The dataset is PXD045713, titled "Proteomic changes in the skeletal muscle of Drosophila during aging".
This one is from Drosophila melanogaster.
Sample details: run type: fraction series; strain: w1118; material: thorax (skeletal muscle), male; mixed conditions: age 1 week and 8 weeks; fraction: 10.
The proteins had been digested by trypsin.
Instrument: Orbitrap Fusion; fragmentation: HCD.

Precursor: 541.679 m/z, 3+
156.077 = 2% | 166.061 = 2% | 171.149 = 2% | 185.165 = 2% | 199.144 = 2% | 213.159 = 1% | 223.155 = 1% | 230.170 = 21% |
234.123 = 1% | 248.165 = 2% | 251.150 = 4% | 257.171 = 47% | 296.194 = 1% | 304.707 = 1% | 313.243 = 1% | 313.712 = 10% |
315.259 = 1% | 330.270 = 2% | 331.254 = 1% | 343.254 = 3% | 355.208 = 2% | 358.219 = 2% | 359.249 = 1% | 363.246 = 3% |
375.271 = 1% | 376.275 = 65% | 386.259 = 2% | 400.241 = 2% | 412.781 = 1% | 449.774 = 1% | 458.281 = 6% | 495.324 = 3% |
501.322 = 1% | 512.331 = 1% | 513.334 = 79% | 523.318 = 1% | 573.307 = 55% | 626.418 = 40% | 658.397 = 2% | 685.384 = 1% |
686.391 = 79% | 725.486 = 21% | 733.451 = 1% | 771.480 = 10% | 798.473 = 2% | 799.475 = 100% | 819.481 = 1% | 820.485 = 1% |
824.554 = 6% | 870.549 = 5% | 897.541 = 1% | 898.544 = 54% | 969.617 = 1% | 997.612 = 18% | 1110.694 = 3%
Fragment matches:
376.275 → y(1) +K(tmt)
513.334 → y(2) +H
257.171 → y(2) 2+
626.418 → y(3) +L
313.712 → y(3) 2+
725.486 → y(4) +V
363.246 → y(4) 2+
824.554 → y(5) +V
412.781 → y(5) 2+
343.254 → b(1) +(tmt)-L
458.281 → b(2) +D
573.307 → b(3) +D
686.391 → b(4) +L
799.475 → b(5) +L
898.544 → b(6) +V
997.612 → b(7) +V
1110.694 → b(8) +L
359.249 → y(1)-NH3
495.324 → y(2)-H2O
315.259 → a(1)
658.397 → a(4)
771.480 → a(5)
870.549 → a(6)
969.617 → a(7)
171.149 → int. VV-CO
185.165 → int. LV-CO
199.144 → int. VV
213.159 → int. LV
223.155 → int. LH-CO
251.150 → int. LH
230.170 → intact tag
Best hit: (tmt)-LDDLLVVLHK(tmt)
Conf.: 0.99
Alternative assignments: n/a
Modified residues: a TMT 6/10/11-plex tag on the N-terminus and a TMT 6/10/11-plex tag on K10; Theoretical neutral mass: 1622.0173 Da; Matched intensity: 95%; Backbone bonds with an ion: 9 of 9; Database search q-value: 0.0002; Taxon: Drosophila melanogaster; Neutral mass: 1622.015 Da; Order not shown by the fragments: none